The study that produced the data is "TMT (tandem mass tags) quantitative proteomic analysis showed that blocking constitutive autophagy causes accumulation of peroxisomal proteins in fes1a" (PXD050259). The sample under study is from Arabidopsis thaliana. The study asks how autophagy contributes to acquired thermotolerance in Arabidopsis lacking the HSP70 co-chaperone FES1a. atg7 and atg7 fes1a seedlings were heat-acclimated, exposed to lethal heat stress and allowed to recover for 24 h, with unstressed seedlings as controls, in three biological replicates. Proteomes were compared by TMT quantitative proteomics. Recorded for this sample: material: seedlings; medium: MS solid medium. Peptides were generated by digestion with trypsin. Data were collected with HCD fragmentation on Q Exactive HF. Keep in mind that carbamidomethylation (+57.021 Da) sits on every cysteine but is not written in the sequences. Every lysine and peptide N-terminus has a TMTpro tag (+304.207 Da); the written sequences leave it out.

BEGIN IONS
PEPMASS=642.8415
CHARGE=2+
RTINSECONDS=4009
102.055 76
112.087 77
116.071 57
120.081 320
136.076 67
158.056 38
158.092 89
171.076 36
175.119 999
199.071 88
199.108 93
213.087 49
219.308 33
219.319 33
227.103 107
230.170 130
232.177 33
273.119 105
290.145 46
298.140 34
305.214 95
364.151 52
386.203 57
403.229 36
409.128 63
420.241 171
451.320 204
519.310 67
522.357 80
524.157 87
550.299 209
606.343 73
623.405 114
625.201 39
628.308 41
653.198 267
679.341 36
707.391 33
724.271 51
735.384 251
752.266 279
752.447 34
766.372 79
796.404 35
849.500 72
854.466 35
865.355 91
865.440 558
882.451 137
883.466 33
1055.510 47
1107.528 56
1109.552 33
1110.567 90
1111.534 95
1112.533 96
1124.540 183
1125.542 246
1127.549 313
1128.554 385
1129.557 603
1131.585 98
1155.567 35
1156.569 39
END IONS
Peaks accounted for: imm. E = 102.06, imm. R-17 = 112.09, imm. F = 120.08, y1-17 = 158.09, y1 = 175.12, y2-17 = 273.12, y2 = 290.15, intact tag = 305.21, int. SEF = 364.15, y3-17 = 386.20, y3 = 403.23, b1 = 420.24, b2 = 519.31, y4 = 550.30, b3 = 606.34, y5 = 679.34, a4 = 707.39, b4 = 735.38, y6 = 766.37, y7 = 865.44, b5 = 882.45, b7 = 1110.57
Hits: {"DVSEFLDR": 0.99}
PTMs: only the fixed ones
Molecular formula: C50[13C]7H90N12[15N]2O19
Monoisotopic mass: 1283.6682 Da
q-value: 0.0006
Observed mass: 1283.668 Da